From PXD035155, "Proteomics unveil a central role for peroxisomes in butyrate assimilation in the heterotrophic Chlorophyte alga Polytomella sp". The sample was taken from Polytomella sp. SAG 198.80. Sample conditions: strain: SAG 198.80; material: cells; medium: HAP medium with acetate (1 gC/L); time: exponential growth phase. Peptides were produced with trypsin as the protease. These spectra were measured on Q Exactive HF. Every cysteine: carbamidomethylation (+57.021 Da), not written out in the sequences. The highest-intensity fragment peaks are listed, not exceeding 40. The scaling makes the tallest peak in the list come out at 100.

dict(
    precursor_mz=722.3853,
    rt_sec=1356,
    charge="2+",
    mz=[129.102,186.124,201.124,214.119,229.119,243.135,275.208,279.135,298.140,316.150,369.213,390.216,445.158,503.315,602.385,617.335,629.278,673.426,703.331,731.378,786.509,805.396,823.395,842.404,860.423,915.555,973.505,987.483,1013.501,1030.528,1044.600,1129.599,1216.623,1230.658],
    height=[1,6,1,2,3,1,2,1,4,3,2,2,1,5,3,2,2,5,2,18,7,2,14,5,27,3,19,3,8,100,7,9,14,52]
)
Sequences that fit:
* NVGEEELAVLDKK (99%)
Modifications: none
Calculated mass: 1442.7617 Da
Matched intensity: 28%
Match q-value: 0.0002
Source protein: Nop domain-containing protein (PPAR00522_LOCUS10683, A0A7S0YG14)
Precursor neutral mass: 1442.756 Da
Assignments:
129.102  y1-H2O
186.124  a2
214.119  b2
275.208  y2
445.158  int GEEE
503.315  y4
602.385  y5
673.426  y6
786.509  y7
915.555  y8
1044.600  y9
1230.658  y11